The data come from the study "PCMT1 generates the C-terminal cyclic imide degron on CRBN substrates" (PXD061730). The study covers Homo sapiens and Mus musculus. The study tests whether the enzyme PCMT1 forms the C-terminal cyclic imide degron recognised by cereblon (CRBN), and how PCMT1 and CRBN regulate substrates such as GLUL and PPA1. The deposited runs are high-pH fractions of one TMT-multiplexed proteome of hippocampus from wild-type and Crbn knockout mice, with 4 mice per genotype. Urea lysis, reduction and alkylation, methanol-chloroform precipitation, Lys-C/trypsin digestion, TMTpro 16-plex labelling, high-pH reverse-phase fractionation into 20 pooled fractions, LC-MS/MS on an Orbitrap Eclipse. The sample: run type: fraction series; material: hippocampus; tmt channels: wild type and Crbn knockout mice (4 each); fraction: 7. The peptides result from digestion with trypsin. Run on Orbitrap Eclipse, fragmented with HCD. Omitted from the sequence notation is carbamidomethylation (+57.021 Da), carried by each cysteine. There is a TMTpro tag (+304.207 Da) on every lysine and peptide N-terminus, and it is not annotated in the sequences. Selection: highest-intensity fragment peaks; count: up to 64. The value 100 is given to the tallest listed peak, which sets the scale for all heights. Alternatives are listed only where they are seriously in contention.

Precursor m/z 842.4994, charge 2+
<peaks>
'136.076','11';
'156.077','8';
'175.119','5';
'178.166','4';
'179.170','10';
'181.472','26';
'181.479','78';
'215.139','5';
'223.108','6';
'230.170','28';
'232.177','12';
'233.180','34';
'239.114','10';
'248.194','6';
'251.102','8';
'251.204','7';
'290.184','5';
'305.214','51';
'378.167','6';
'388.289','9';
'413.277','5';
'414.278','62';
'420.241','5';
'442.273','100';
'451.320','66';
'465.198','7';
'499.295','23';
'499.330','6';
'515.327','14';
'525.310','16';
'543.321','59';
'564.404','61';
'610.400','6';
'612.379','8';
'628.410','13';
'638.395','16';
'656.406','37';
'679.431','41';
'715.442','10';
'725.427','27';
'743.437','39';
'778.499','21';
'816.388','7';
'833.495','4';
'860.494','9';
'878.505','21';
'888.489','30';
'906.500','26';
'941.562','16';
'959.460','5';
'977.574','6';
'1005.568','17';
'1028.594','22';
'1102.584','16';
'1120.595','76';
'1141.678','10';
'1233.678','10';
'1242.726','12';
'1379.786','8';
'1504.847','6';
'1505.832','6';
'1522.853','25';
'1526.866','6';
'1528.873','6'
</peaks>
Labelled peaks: 451.320 y1 +K, 564.404 y2 +I, 679.431 y3 +D, 778.499 y4 +V, 941.562 y5 +Y, 1028.594 y6 +S, 1141.678 y7 +L, 1242.726 y8 +T, 442.273 b1 +H, 543.321 b2 +T, 656.406 b3 +L, 743.437 b4 +S, 906.500 b5 +Y, 1005.568 b6 +V, 1120.595 b7 +D, 1233.678 b8 +I, 525.310 b2-H2O, 638.395 b3-H2O, 725.427 b4-H2O, 888.489 b5-H2O, 1102.584 b7-H2O, 414.278 a1, 515.327 a2, 628.410 a3, 715.442 a4, 878.505 a5, 977.574 a6, 833.495 parent-H2O++, 215.139 internal TL, 223.108 internal SY-CO, 251.102 internal SY, 378.167 internal YVD, 465.198 internal SYVD, 136.076 imm(Y), 305.214 tag ion
Best hit: HTLSYVDIK
Confidence: 0.99
Competing matches: none in contention
Modified residues: only the fixed ones
Monoisotopic mass: 1682.9853 Da
Cleavages seen: 8 of 8
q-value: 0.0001